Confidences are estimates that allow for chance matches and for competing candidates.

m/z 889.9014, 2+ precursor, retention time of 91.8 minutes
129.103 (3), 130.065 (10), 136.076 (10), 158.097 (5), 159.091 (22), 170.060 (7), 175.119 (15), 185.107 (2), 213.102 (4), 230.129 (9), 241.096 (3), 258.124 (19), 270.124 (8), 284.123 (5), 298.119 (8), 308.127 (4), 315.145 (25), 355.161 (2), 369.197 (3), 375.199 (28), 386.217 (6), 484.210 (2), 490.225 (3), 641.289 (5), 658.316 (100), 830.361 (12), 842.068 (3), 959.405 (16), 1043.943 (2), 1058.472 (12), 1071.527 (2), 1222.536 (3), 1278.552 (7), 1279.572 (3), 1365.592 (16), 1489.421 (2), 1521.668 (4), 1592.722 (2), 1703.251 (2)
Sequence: WAGVSGYVEGDPADAER
Estimated confidence: 99%
Elemental formula: C77H111N21O28; Share of listed intensity explained: 79%; Bonds covered: 12 of 16; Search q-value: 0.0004; Precursor neutral mass: 1777.788 Da; Order not shown by the fragments: G6-Y7, G10-D11, P12-A13, A15-E16
Interpreted peaks:
ion	m/z
y1	175.119
y3	375.199
y4	490.225
y6	658.316
y8	830.361
y9	959.405
y10	1058.472
y12	1278.552
y13	1365.592
y15	1521.668
y16	1592.722
b2	258.124
b3	315.145
y6-NH3	641.289
a2	230.129
DPA internal	284.123
PADA internal	355.161
immonium Y	136.076
immonium W	159.091

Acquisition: The sample is from Haloferax volcanii. Conditions of this sample: material: cytoplasmic extract, nickel affinity eluate; extract: His6-tag co-affinity isolation, tryptic digest. Protease used: trypsin. Which instrument and fragmentation? LTQ Orbitrap Velos and HCD.